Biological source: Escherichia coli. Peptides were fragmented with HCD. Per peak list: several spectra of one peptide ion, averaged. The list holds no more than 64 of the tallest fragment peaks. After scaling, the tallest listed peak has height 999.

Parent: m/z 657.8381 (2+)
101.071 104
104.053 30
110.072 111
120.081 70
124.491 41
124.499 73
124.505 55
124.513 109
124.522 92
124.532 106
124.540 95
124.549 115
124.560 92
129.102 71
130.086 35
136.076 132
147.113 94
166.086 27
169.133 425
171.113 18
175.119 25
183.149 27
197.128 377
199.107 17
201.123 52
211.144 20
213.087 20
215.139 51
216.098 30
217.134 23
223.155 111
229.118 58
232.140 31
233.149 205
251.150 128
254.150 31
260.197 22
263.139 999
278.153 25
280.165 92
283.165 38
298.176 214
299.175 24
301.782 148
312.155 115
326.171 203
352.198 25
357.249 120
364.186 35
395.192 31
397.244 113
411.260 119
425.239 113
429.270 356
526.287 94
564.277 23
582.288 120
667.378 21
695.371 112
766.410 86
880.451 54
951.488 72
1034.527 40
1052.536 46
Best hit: HITTEIANATPF (prob. 99%)
Modified residues: none | Matched intensity: 32% | Protein match: Peptide methionine sulfoxide reductase MsrA (msrA, P0A744) | Protein's organism: Escherichia coli
Peak identities:
- 110.072: imm H
- 120.081: imm F
- 166.086: y1
- 223.155: a2
- 251.150: b2
- 263.139: y2
- 299.175: int. IAN
- 352.198: b3
- 364.186: y3
- 564.277: b5-H2O
- 582.288: b5
- 667.378: a6
- 695.371: b6
- 766.410: b7
- 880.451: b8
- 951.488: b9
- 1034.527: b10-H2O
- 1052.536: b10